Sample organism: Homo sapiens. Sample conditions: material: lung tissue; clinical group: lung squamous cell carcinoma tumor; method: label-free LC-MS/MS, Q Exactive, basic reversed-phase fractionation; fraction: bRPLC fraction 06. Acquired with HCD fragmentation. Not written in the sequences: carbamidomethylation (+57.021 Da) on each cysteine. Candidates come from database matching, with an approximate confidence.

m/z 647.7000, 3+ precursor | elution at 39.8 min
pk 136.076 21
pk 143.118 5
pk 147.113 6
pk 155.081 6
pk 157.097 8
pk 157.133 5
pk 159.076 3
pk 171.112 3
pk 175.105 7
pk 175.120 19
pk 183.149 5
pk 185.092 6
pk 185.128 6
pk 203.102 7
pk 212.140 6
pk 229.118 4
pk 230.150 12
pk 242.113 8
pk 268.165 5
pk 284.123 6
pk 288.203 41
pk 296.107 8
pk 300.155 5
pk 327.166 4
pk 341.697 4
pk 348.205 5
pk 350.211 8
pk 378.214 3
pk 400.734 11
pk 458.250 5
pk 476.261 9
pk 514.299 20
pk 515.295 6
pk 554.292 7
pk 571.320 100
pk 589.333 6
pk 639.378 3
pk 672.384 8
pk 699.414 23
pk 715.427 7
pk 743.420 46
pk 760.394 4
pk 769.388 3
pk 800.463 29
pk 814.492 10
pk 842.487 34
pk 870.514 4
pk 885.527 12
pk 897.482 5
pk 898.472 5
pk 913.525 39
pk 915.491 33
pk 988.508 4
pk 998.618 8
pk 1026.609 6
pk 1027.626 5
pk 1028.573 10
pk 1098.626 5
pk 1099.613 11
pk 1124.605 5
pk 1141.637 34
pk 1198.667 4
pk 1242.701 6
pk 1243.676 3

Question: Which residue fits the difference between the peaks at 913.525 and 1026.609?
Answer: Observed 113.084, residue mass 113.084, matched to leucine or isoleucine (L/I).

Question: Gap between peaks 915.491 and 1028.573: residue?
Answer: Spacing 113.082 -> leucine or isoleucine (L/I), residue mass 113.084.

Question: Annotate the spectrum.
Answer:
m/z 175.120: y1 +R
m/z 288.203: y2 +I
m/z 514.299: y4 +PE
m/z 571.320: y5 +G
m/z 699.414: y6 +K
m/z 350.211: y6^2
m/z 800.463: y7 +T
m/z 400.734: y7^2
m/z 915.491: y8 +D
m/z 458.250: y8^2
m/z 1028.573: y9 +L
m/z 1099.613: y10 +A
m/z 157.097: b1 +(carb)-L
m/z 476.261: b3 +YR
m/z 672.384: b5 +PV
m/z 743.420: b6 +A
m/z 842.487: b7 +V
m/z 913.525: b8 +A
m/z 1026.609: b9 +L
m/z 1141.637: b10 +D
m/z 554.292: y5-NH3
m/z 341.697: y6-NH3^2
m/z 897.482: y8-H2O
m/z 1124.605: b10-NH3
m/z 715.427: a6
m/z 814.492: a7
m/z 885.527: a8
m/z 998.618: a9
m/z 143.118: VA-CO internal
m/z 155.081: GP internal
m/z 157.133: AL-CO internal
m/z 171.112: VA internal
m/z 185.128: AL internal
m/z 212.140: TK-H2O internal
m/z 229.118: LD internal
m/z 230.150: TK internal
m/z 268.165: PVA internal
m/z 284.123: GPE internal
m/z 300.155: ALD internal
m/z 136.076: imm. Y

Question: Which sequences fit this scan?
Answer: (carb)-LYRPVAVALDTKGPEIR
Match probability: 99%